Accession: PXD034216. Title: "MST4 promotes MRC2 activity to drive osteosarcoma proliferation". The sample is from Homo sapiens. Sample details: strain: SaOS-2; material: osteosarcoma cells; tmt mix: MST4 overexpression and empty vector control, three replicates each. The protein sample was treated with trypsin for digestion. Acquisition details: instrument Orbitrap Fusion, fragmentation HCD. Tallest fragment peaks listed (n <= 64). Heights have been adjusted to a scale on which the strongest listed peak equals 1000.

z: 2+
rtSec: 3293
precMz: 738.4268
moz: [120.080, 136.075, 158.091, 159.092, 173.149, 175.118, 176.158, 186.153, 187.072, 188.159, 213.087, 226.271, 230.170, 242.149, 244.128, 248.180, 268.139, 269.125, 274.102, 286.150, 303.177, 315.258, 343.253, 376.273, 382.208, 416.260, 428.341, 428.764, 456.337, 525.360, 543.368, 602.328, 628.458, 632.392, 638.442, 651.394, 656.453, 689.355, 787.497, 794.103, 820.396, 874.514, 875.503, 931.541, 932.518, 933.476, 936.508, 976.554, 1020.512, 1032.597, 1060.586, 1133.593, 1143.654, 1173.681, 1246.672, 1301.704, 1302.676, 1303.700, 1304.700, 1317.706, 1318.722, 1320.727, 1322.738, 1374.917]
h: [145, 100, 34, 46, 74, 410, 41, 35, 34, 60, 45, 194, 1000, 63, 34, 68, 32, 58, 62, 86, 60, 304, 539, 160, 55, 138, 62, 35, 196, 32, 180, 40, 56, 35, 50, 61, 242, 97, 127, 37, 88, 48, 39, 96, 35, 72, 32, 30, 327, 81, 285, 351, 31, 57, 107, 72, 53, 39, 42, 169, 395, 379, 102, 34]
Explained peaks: 175.118 is y1, 303.177 is y2, 416.260 is y3, 602.328 is y5, 689.355 is y6, 820.396 is y7, 933.476 is y8, 1020.512 is y9, 1133.593 is y10, 343.253 is b1, 456.337 is b2, 543.368 is b3, 656.453 is b4, 787.497 is b5, 931.541 is b7, 1060.586 is b8, 1173.681 is b9, 158.091 is y1-NH3, 286.150 is y2-NH3, 525.360 is b3-H2O, 638.442 is b4-H2O, 315.258 is a1, 428.341 is a2, 628.458 is a4, 1032.597 is a8, 187.072 is int. GE, 242.149 is int. LQ, 274.102 is int. SGE, 230.170 is intact tag
Plausible peptides:
  [TMT6plex]-LISLMSGELQR (0.99)
PTMs: a TMT 6/10/11-plex tag on the N-terminus; Error: +0.7 ppm; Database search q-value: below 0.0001; Organism: Homo sapiens; Measured neutral mass: 1474.839 Da; Residues the ladder does not order: none